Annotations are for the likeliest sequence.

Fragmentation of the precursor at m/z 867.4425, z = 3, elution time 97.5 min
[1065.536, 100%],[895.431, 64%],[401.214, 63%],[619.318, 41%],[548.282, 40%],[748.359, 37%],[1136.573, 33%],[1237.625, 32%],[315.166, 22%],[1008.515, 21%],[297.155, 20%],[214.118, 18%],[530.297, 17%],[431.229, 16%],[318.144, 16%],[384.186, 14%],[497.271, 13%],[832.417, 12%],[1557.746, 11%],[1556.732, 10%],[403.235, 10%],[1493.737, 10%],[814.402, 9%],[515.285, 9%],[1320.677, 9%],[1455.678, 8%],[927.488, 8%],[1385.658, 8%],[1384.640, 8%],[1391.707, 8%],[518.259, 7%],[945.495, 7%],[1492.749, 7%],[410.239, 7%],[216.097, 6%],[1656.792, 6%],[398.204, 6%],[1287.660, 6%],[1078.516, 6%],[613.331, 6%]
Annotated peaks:
214.118	b2
216.097	int NT
297.155	b3-H2O
315.166	b3
318.144	int PGY
384.186	y3-NH3
401.214	y3
410.239	b4-H2O
431.229	int PGYI
497.271	b5-H2O
515.285	b5
530.297	int PGYIV
548.282	y4
619.318	y5
748.359	y6
814.402	b8-H2O
832.417	b8
895.431	y7
927.488	b9-H2O
945.495	b9
1008.515	y8
1065.536	y9
1078.516	y20-NH3(2+)
1136.573	y10
1237.625	y11
1384.640	y12
1455.678	y13
1492.749	y14-CH4SO
1556.732	y14
1557.746	y14 iso1
Best candidate: VNTLSPGYIVTAM[+15.9949]TAGLFEAFPER (confident)
Molecular formula: C118H182N28O36S; Calculated mass: 2599.2992 Da

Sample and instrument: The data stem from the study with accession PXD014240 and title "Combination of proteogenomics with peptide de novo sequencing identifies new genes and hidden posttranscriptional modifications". The sample under study is from Sordaria macrospora. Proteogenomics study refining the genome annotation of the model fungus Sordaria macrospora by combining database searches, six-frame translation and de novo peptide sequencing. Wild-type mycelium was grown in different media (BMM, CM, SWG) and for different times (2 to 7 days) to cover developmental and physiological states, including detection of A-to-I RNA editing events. Recorded for this sample: strain: R19027 (wild type); genotype: wild type; genome: PRJNA391581; material: mycelium; time: 7 days; medium: BMM liquid medium; method: trypsin digestion, pH 8. Digestion: trypsin.